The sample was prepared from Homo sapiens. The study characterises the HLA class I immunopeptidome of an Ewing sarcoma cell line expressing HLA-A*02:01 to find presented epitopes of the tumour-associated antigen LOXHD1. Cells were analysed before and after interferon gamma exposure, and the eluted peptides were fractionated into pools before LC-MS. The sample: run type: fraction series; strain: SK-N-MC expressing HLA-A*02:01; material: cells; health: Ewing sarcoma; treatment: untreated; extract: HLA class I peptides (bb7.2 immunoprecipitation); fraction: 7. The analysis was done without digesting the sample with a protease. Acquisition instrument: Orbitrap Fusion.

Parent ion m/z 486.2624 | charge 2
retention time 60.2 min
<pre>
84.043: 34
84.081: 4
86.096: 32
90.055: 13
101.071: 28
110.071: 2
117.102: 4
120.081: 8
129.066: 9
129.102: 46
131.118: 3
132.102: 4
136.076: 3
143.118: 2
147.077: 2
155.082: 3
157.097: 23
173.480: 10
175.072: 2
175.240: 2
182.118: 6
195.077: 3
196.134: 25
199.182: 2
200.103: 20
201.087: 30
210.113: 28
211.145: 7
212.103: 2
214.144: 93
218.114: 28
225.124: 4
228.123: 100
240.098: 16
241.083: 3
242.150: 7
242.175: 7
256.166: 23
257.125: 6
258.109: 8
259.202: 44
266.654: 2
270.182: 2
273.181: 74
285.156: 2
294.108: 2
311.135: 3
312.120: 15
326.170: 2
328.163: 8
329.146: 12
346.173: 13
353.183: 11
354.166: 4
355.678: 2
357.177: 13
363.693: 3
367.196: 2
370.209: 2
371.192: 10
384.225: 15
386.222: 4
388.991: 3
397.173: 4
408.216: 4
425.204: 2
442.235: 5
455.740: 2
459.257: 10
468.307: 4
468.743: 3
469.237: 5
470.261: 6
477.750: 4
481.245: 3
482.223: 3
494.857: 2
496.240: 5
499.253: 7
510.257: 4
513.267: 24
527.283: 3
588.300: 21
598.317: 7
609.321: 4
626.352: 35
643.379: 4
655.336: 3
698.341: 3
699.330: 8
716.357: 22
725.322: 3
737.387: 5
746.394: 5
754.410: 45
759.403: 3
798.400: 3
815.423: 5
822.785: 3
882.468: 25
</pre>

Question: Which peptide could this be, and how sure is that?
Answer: GVVQELQQA
ID confidence: firm
Competing matches: n/a

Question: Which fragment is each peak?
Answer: y1 at 90.055; y2 at 218.114; y3 at 346.173; y4 at 459.257; y5 at 588.300; y6 at 716.357; y7 at 815.423; b2 at 157.097; b3 at 256.166; b4 at 384.225; b5 at 513.267; b6 at 626.352; b7 at 754.410; b8 at 882.468; y2-H2O at 200.103; y2-NH3 at 201.087; y3-H2O at 328.163; y3-NH3 at 329.146; y4-NH3 at 442.235; y6-H2O at 698.341; y6-NH3 at 699.330; y7-NH3 at 798.400; b4-NH3 at 367.196; b5-NH3 at 496.240; b6-NH3 at 609.321; b7-NH3 at 737.387; a2 at 129.102; parent-NH3^2 at 477.750; internal-QEL-H2O at 353.183; internal-VQE at 357.177; internal-LQQ at 370.209; internal-QEL at 371.192; internal-VQEL at 470.261; internal-QELQ at 499.253; imm. E-H2O at 84.043; imm. L/I at 86.096; imm. Q at 101.071

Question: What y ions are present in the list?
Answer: y1, y2, y3, y4, y5, y6 and y7.